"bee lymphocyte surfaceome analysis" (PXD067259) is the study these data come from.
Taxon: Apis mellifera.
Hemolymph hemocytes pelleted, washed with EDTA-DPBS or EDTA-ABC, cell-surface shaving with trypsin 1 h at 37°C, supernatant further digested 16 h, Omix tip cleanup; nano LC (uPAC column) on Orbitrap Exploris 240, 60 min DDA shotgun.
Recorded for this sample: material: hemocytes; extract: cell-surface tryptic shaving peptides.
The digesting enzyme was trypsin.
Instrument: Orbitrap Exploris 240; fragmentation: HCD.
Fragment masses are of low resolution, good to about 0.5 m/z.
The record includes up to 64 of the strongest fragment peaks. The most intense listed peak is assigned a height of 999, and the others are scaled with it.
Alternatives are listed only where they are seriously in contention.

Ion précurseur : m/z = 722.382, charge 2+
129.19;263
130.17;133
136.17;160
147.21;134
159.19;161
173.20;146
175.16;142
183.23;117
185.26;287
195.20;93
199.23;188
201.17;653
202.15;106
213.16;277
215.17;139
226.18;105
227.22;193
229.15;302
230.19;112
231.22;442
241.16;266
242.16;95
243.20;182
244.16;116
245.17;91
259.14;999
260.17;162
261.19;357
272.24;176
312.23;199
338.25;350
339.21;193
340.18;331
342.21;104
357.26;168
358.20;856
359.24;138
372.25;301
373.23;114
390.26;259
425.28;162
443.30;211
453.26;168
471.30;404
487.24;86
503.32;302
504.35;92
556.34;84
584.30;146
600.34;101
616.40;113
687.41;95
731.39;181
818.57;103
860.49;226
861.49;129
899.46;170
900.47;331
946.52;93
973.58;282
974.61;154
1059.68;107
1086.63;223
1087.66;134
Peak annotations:
* 147.21 = y1 +K
* 261.19 = y2 +N
* 390.26 = y3 +E
* 503.32 = y4 +I
* 616.40 = y5 +I
* 731.39 = y6 +D
* 860.49 = y7 +E
* 973.58 = y8 +I
* 1086.63 = y9 +I
* 259.14 = b2 +EE
* 358.20 = b3 +V
* 471.30 = b4 +I
* 584.30 = b5 +I
* 129.19 = y1-H2O
* 243.20 = y2-H2O
* 372.25 = y3-H2O
* 241.16 = b2-H2O
* 340.18 = b3-H2O
* 453.26 = b4-H2O
* 231.22 = a2
* 443.30 = a4
* 556.34 = a5
* 359.24 = b3+i
* 504.35 = y4+i
* 861.49 = y7+i
* 974.61 = y8+i
* 1087.66 = y9+i
Best hit: EEVIIEDIIENK, 0.99
Mods: none
Calculated mass: 1442.7504 Da
Intensity explained: 54%
Bonds covered: 10 of 11
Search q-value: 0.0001
Stretches of unproven order: none